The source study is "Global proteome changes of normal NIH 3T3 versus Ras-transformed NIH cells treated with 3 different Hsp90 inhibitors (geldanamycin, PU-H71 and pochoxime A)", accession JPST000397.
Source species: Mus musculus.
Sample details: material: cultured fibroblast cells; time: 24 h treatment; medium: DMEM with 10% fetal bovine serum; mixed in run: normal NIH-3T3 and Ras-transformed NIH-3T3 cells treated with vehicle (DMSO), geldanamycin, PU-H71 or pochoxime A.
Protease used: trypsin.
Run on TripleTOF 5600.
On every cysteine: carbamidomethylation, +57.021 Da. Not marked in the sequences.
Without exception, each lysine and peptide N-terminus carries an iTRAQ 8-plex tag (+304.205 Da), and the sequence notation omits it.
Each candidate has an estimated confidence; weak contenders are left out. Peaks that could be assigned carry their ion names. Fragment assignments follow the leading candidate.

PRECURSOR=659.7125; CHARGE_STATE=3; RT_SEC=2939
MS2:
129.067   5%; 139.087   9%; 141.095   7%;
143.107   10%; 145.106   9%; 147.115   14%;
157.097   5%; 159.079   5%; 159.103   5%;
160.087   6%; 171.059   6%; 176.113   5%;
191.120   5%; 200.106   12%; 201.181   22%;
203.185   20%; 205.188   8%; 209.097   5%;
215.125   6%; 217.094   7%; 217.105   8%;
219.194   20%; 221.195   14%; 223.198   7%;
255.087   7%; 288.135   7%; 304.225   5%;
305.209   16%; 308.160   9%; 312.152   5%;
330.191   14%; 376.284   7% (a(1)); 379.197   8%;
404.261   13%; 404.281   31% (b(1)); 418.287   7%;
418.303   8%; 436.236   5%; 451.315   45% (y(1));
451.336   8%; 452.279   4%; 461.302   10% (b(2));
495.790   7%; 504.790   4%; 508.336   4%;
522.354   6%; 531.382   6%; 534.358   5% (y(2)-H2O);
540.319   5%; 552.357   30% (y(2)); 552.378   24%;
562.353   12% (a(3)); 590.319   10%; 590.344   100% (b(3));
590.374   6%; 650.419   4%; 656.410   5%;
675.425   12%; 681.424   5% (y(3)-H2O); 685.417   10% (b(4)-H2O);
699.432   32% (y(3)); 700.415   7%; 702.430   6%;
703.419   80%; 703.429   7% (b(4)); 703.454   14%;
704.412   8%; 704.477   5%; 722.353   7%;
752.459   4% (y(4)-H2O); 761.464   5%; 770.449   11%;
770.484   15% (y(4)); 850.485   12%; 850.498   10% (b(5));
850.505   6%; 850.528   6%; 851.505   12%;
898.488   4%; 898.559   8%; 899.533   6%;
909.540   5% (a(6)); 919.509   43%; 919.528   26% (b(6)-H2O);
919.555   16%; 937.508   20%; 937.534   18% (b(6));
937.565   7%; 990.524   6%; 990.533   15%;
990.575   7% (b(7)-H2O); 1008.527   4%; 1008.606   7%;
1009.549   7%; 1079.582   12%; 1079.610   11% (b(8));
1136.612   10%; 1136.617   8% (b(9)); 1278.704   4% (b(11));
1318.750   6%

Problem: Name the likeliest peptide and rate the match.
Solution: VGEIFSAAGAAFTK (prob. 0.99)